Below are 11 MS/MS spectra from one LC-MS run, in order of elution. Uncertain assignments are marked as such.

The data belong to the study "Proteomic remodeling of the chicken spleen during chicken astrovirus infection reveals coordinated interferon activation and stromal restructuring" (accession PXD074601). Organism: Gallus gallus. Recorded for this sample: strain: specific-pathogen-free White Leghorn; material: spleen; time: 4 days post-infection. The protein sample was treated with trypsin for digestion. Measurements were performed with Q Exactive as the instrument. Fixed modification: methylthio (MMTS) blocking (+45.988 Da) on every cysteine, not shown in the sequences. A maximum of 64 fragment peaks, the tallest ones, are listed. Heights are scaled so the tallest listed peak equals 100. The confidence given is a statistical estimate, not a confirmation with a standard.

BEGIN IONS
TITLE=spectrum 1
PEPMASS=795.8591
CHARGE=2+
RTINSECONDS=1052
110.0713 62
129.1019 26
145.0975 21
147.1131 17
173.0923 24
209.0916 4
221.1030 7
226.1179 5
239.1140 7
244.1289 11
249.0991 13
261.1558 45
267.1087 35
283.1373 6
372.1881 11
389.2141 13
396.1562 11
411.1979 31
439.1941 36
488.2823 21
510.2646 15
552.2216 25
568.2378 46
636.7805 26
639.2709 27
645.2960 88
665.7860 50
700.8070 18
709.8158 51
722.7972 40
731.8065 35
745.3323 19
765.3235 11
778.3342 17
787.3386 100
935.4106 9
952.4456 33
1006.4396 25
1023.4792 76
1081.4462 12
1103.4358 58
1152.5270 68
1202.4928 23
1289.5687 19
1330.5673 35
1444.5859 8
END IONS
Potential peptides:
* TAEHEAAQQDVQNK, carrying a sodium ion in place of a proton (+21.982 Da) at an undetermined site: 90%
Peak assignments:
- 147.11: y1+
- 261.16: y2+
- 389.21: y3+
- 488.28: y4+
- 952.45: y8+
- 1023.48: y9+
- 1152.53: y10+
- 645.30: y11++
- 709.82: y12++
- 745.33: y13++
- 173.09: b2+
- 439.19: b4+
- 568.24: b5+
- 639.27: b6+
- 1103.44: b10+
- 552.22: b10++
- 1202.49: b11+
- 1330.57: b12+
- 665.79: b12++
- 129.10: y1-H2O+
- 244.13: y2-NH3+
- 372.19: y3-NH3+
- 935.41: y8-NH3+
- 636.78: y11-NH3++
- 700.81: y12-H2O++
- 145.10: a2+
- 411.20: a4+
- 787.34: precursor-NH3++
- 239.11: EH-CO internal
- 249.10: EH-H2O internal
- 267.11: EH internal
- 110.07: Imm-H

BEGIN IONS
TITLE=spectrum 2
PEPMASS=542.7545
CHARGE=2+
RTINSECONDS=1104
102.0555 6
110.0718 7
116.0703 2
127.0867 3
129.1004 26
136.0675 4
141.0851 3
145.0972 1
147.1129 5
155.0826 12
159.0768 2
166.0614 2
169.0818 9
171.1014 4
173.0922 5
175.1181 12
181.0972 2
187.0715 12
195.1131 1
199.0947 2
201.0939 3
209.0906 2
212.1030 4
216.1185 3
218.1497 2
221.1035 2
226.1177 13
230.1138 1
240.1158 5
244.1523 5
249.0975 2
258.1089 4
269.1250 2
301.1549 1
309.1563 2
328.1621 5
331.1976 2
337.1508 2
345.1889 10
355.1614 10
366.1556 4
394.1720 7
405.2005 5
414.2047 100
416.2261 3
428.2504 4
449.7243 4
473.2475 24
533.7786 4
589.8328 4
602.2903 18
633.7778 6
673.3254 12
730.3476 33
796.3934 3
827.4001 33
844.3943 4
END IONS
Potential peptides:
* EGAPGAEGAP[Oxidation]GR: 75%
Peak assignments:
- 175.12: y1+
- 345.19: y3+
- 416.23: y4+
- 473.25: y5+
- 602.29: y6+
- 673.33: y7+
- 730.35: y8+
- 827.40: y9+
- 414.20: y9++
- 449.72: y10++
- 187.07: b2+
- 258.11: b3+
- 355.16: b4+
- 328.16: y3-NH3+
- 405.20: y9-H2O++
- 337.15: b4-H2O+
- 394.17: b5-H2O+
- 102.06: a1+
- 159.08: a2+
- 230.11: a3+
- 127.09: PG-CO internal
- 155.08: PG internal
- 226.12: GAP internal

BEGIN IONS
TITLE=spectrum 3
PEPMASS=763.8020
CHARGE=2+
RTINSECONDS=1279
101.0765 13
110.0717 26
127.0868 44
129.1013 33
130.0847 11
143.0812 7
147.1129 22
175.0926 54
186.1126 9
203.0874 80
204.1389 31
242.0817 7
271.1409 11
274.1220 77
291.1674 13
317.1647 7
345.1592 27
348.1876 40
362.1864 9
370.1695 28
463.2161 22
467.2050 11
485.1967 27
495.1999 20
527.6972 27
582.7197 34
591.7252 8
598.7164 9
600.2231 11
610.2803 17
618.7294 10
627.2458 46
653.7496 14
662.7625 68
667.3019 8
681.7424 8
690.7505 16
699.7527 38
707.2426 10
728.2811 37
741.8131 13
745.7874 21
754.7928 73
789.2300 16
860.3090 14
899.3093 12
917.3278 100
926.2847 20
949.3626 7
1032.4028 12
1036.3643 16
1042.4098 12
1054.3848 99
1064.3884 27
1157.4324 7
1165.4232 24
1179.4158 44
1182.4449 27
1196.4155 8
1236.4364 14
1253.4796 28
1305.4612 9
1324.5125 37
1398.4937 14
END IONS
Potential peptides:
* AMAAQHGMEDDGSGK plus a sodium ion in place of a proton (+21.982 Da), site not determined: 90%
Peak assignments:
- 147.11: y1+
- 291.17: y3+
- 348.19: y4+
- 463.22: y5+
- 600.22: y6+
- 860.31: y8+
- 917.33: y9+
- 1054.38: y10+
- 527.70: y10++
- 1182.44: y11+
- 591.73: y11++
- 1253.48: y12+
- 627.25: y12++
- 1324.51: y13+
- 662.76: y13++
- 728.28: y14++
- 203.09: b2+
- 274.12: b3+
- 345.16: b4+
- 610.28: b6+
- 667.30: b7+
- 1064.39: b10+
- 1179.42: b11+
- 1236.44: b12+
- 618.73: b12++
- 690.75: b14++
- 129.10: y1-H2O+
- 130.08: y1-NH3+
- 899.31: y9-H2O+
- 1165.42: y11-NH3+
- 582.72: y11-H2O++
- 1305.46: b13-H2O+
- 681.74: b14-H2O++
- 175.09: a2+
- 317.16: a4+
- 754.79: precursor-H2O++
- 143.08: AA internal
- 271.14: AAQ internal
- 110.07: Imm-H

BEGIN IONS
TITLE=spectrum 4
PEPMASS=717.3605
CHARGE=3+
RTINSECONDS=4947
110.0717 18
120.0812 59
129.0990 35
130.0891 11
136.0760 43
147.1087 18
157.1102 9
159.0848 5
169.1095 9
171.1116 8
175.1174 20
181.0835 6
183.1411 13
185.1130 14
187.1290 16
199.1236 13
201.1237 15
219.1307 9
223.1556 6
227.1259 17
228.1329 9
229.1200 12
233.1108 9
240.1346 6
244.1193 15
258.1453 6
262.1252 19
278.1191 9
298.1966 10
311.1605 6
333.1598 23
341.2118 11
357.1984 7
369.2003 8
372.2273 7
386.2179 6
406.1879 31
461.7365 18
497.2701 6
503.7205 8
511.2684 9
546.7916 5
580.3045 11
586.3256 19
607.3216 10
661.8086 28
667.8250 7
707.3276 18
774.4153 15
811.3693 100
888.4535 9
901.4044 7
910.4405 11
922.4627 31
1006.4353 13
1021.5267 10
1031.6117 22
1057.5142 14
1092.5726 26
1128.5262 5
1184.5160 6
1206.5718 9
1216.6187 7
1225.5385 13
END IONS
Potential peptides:
* EAHGIVVTDVAFVPESEHGR at M+1: 90%
PTMs: none
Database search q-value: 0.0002
Peak assignments:
- 175.12: y1+
- 369.20: y3+
- 811.37: y7+
- 406.19: y7++
- 910.44: y8+
- 1057.51: y9+
- 607.32: b6+
- 922.46: b9+
- 461.74: b9++
- 1021.53: b10+
- 511.27: b10++
- 1092.57: b11+
- 546.79: b11++
- 157.11: y1-H2O+
- 110.07: Imm-H
- 120.08: Imm-F

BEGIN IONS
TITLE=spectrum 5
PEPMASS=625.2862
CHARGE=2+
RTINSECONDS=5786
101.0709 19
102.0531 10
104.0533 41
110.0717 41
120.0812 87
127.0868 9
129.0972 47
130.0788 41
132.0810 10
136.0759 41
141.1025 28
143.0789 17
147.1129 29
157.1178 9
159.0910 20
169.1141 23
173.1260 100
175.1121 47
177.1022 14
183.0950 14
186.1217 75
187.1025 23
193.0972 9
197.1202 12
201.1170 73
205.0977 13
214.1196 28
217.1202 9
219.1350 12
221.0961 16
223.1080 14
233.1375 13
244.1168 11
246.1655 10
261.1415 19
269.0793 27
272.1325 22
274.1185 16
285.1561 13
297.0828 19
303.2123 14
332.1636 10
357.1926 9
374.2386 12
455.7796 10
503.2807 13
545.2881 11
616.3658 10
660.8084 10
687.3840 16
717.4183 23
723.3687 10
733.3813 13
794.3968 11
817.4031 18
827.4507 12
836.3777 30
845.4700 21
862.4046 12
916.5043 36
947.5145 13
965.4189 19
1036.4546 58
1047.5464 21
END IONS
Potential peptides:
* NVAECGAEALAR: 65%
Peak assignments:
- 687.38: y7+
- 836.38: y8+
- 965.42: y9+
- 1036.45: y10+
- 214.12: b2+
- 285.16: b3+
- 186.12: a2+

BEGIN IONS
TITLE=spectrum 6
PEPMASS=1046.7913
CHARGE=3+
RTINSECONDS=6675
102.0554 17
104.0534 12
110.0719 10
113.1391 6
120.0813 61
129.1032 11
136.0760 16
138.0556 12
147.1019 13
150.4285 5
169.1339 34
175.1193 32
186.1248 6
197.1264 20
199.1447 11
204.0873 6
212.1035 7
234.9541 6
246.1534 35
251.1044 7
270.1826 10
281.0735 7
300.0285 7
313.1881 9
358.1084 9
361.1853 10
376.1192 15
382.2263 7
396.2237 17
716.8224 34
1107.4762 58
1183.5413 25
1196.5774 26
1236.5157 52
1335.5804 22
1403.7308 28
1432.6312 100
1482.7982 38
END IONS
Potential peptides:
* VVAPTQEDDVEMDEFPVEGETAEQMDAR at M+1: 90%
PTMs: none
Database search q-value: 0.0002
Peak assignments:
- 175.12: y1+
- 246.15: y2+
- 361.19: y3+
- 1107.48: y10+
- 1236.52: y11+
- 1335.58: y12+
- 1432.63: y13+
- 716.82: y13++
- 199.14: b2+
- 270.18: b3+
- 1183.54: b11+
- 169.13: PV-CO internal
- 197.13: PV internal
- 358.11: EMD-H2O internal
- 376.12: EMD internal
- 102.06: Imm-E
- 104.05: Imm-M
- 120.08: Imm-F

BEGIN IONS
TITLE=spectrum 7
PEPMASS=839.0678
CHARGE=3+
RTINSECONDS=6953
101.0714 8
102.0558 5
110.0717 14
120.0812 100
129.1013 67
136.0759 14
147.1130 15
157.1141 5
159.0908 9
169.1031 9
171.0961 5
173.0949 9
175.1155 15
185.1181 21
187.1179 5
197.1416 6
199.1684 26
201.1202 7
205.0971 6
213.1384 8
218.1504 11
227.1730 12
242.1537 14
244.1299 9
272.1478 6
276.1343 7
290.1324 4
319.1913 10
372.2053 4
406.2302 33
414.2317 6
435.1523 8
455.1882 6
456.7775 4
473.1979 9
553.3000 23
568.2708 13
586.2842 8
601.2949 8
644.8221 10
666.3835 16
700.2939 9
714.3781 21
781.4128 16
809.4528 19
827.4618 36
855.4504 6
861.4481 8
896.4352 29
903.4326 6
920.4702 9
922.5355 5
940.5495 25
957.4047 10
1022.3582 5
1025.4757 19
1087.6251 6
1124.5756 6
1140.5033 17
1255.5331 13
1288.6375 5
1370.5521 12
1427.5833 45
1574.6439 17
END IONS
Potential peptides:
* ILKPSSGGSIFGDDDEDDLFSTAK at M+1: 99%
PTMs: none
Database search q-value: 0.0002
Peak assignments:
- 147.11: y1+
- 218.15: y2+
- 319.19: y3+
- 406.23: y4+
- 553.30: y5+
- 666.38: y6+
- 781.41: y7+
- 896.44: y8+
- 1025.48: y9+
- 1140.50: y10+
- 1255.53: y11+
- 1370.55: y12+
- 1427.58: y13+
- 1574.64: y14+
- 227.17: b2+
- 827.46: b9+
- 414.23: b9++
- 940.55: b10+
- 1087.63: b11+
- 129.10: y1-H2O+
- 201.12: y2-NH3+
- 809.45: b9-H2O+
- 922.54: b10-H2O+
- 205.10: FG internal
- 435.15: FGDD internal
- 473.20: PSSGGS internal
- 102.06: Imm-E
- 120.08: Imm-F

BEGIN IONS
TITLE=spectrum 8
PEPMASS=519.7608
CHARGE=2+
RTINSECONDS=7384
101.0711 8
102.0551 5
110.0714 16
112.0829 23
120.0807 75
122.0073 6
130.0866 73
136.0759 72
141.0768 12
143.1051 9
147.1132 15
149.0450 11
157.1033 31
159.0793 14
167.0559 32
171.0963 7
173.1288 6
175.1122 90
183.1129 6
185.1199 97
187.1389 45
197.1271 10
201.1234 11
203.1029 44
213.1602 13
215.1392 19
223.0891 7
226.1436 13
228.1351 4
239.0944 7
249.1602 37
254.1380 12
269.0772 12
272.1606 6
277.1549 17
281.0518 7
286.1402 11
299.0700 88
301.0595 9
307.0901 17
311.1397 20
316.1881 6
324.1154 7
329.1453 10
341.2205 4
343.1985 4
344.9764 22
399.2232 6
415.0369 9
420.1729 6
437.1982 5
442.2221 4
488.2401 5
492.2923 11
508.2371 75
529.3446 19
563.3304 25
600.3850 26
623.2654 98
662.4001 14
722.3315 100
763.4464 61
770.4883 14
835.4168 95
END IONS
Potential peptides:
* TTLVDALCR at M+1: 99%
PTMs: only the fixed ones
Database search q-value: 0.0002
Peak assignments:
- 324.12: y2+
- 437.20: y3+
- 508.24: y4+
- 623.27: y5+
- 722.33: y6+
- 835.42: y7+
- 203.10: b2+
- 316.19: b3+
- 307.09: y2-NH3+
- 420.17: y3-NH3+
- 286.14: VDA internal
- 399.22: LVDA internal

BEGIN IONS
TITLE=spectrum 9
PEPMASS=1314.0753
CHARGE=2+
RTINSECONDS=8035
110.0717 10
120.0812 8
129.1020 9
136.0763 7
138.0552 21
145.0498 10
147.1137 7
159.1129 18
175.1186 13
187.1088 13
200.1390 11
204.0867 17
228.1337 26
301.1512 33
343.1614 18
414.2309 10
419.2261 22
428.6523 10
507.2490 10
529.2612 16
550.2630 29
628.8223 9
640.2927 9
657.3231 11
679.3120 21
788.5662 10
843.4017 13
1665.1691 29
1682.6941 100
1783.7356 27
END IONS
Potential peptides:
* SVNLDQWTPEQIQCMQEMGNTK at M+1: 99%
PTMs: only the fixed ones
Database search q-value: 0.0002
Peak assignments:
- 147.11: y1+
- 419.23: y4+
- 550.26: y5+
- 679.31: y6+
- 1682.69: y14+
- 1783.74: y15+
- 187.11: b2+
- 301.15: b3+
- 414.23: b4+
- 529.26: b5+
- 657.32: b6+
- 843.40: b7+
- 129.10: y1-H2O+
- 640.29: b6-NH3+
- 159.11: a2+
- 200.14: NL-CO internal
- 228.13: NL internal
- 343.16: NLD internal

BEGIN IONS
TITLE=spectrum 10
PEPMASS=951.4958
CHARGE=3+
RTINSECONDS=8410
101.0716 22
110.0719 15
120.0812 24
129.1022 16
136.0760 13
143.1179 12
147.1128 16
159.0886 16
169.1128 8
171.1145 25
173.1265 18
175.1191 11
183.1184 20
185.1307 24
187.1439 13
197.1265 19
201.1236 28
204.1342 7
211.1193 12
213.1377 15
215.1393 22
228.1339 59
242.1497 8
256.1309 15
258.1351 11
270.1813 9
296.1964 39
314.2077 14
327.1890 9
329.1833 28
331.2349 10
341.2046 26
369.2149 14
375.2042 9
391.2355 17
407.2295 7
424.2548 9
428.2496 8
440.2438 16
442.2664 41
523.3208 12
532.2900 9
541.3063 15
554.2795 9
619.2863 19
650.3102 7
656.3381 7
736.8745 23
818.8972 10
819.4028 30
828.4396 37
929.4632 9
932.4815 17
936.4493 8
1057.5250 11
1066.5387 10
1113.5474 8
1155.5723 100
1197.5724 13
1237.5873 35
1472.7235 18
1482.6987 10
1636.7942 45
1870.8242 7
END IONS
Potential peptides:
* LTVQVPTGIASFPNEVMHTPQAWAQK at M+2: 90%
PTMs: none
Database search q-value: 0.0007
Peak assignments:
- 147.11: y1+
- 532.29: y4+
- 828.44: y7+
- 1066.54: y9+
- 1197.57: y10+
- 1636.79: y14+
- 818.90: y14++
- 1155.57: y21++
- 215.14: b2+
- 314.21: b3+
- 442.27: b4+
- 129.10: y1-H2O+
- 329.18: y3-NH3+
- 258.14: y4-NH3++
- 197.13: b2-H2O+
- 296.20: b3-H2O+
- 424.25: b4-H2O+
- 523.32: b5-H2O+
- 187.14: a2+
- 143.12: GI-CO internal
- 171.11: GI internal
- 185.13: IA internal
- 201.12: TV internal
- 228.13: VQ internal
- 242.15: GIA internal
- 256.13: PTG internal
- 369.21: PTGI internal
- 428.25: TVQV internal
- 101.07: Imm-Q
- 110.07: Imm-H
- 120.08: Imm-F
- 819.40: y14++ isotope

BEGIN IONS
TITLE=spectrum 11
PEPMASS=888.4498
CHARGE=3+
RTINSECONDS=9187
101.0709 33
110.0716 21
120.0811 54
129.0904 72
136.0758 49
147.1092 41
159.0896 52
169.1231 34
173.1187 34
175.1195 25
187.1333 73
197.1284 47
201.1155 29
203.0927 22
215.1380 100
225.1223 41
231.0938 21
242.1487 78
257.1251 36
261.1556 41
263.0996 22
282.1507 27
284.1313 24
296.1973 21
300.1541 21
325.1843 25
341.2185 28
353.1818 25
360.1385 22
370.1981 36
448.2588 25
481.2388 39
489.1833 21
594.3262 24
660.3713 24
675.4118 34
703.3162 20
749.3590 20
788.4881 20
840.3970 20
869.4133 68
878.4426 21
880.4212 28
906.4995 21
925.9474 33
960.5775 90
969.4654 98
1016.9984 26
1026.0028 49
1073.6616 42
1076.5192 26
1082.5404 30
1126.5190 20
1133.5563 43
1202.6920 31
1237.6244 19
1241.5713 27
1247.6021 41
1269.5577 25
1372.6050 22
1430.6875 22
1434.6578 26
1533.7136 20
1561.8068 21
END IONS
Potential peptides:
* ELGAQLLSLGSYEEEHFVANTLNK at M+1: 90%
PTMs: none
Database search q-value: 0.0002
Peak assignments:
- 261.16: y2+
- 660.37: y6+
- 906.50: y8+
- 1430.69: y12+
- 869.41: y15++
- 925.95: y16++
- 969.47: y17++
- 1026.00: y18++
- 1082.54: y19++
- 300.15: b3+
- 1017.00: y18-H2O++
- 225.12: b2-H2O+
- 353.18: b4-H2O+
- 481.24: b5-H2O+
- 594.33: b6-H2O+
- 215.14: a2+
- 242.15: LGA internal
- 257.13: GAQ internal
- 101.07: Imm-Q
- 110.07: Imm-H
- 120.08: Imm-F
- 136.08: Imm-Y